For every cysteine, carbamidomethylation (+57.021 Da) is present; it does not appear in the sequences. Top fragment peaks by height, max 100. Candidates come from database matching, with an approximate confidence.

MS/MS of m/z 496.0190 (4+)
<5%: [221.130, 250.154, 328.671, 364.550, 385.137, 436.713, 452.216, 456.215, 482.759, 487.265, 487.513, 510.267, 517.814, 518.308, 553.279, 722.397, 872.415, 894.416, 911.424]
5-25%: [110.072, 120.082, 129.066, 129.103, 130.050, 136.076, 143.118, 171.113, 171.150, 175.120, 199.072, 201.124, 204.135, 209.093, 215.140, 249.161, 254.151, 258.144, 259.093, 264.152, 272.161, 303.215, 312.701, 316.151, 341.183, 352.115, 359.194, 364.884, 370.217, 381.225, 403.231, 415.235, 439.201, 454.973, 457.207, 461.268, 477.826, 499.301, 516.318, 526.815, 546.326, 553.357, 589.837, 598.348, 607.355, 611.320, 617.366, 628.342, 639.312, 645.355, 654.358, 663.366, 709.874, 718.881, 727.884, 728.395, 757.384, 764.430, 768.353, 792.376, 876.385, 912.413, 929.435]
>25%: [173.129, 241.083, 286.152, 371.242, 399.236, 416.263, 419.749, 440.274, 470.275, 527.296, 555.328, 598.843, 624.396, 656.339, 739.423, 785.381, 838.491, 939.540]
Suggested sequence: RELQEESGLTVDALHKVG
Match confidence: highly likely
Mods: none; Theoretical neutral mass: 1980.0276 Da; Matched intensity: 74%; Protein match: Oxidized purine nucleoside triphosphate hydrolase (NUDT1, P36639); Protein's organism: Homo sapiens; Precursor neutral mass: 1980.047 Da; Order taken from the database: R1-E2, L14-G18
Peak assignments:
527.296  b4+
598.843  y12++
739.423  y7+
470.275  y9++
399.236  b3+
656.339  b5+
555.328  y11++
624.396  y6+
838.491  y8+
939.540  y9+
241.083  internal EE-H2O
286.152  b2+
785.381  b6+
419.749  y8++
371.242  a3+
173.129  internal TV-CO
526.815  y10++
370.217  y7++
628.342  a5+
639.312  b5-NH3+
553.357  y5+
663.366  y13++
929.435  b8+
654.358  y13-H2O++
589.837  y12-H2O++
499.301  a4+
312.701  y6++
259.093  internal EE
143.118  internal GL-CO
359.194  internal SGLT
264.152  b4++
727.884  y14++
201.124  internal TV
546.326  y11-H2O++
316.151  internal TVD
718.881  y14-H2O++
215.140  internal LT
272.161  internal GLT
768.353  b6-NH3+
381.225  b3-H2O+
254.151  internal GLT-H2O
912.413  b8-NH3+
171.113  internal GL
110.072  immonium H
461.268  y9-H2O++
607.355  y6-NH3+
510.267  b4-NH3+
328.671  b5++
436.713  b7++
722.397  y7-NH3+
911.424  b8-H2O+
456.215  b8-H2O++
518.308  y10-NH3++
517.814  y10-H2O++
872.415  b7+

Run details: The origin of the sample is Homo sapiens. Fragmentation | HCD.